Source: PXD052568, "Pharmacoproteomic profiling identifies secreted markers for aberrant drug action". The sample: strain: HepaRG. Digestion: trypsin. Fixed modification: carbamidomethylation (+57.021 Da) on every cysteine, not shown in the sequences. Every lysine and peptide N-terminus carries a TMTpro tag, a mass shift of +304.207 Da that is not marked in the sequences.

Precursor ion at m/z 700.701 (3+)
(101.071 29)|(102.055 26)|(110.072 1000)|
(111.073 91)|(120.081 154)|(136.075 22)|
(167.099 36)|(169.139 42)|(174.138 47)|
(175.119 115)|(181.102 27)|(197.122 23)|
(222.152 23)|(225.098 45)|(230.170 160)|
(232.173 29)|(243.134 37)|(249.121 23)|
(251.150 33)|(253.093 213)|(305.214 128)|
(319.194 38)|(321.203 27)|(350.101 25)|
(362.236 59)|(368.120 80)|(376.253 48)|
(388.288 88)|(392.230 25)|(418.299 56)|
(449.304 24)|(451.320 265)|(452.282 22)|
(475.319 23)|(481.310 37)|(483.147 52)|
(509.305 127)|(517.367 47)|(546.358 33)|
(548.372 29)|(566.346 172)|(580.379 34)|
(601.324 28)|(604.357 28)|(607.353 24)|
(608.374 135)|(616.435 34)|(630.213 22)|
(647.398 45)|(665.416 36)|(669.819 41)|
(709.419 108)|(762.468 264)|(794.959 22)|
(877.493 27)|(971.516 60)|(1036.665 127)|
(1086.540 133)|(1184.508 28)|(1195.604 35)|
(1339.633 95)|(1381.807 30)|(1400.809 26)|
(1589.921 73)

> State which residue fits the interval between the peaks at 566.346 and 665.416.
Difference 99.070, in line with valine (V) (residue mass 99.068).

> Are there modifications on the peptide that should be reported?
No modification to report.

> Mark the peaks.
110.072 (imm H); 451.320 (y1); 762.468 (y4); 253.093 (internal-DH); 566.346 (y2); 120.081 (imm F); 608.374 (b3); 1086.540 (b7); 305.214 (whole tag); 509.305 (b2); 709.419 (b4); 111.073 (imm H isotope); 368.120 (internal-DDH); 971.516 (b6); 362.236 (b1); 483.147 (internal-DDHD); 225.098 (internal-DH-28); 647.398 (y3-18); 669.819 (b9(2+)); 481.310 (a2); 665.416 (y3); 580.379 (a3); 877.493 (y5); 249.121 (internal-TF)

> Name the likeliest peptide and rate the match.
* GFVTFDDHDPVDK	0.99

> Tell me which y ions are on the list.
y1, y2, y3, y4 and y5.

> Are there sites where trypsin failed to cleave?
None present.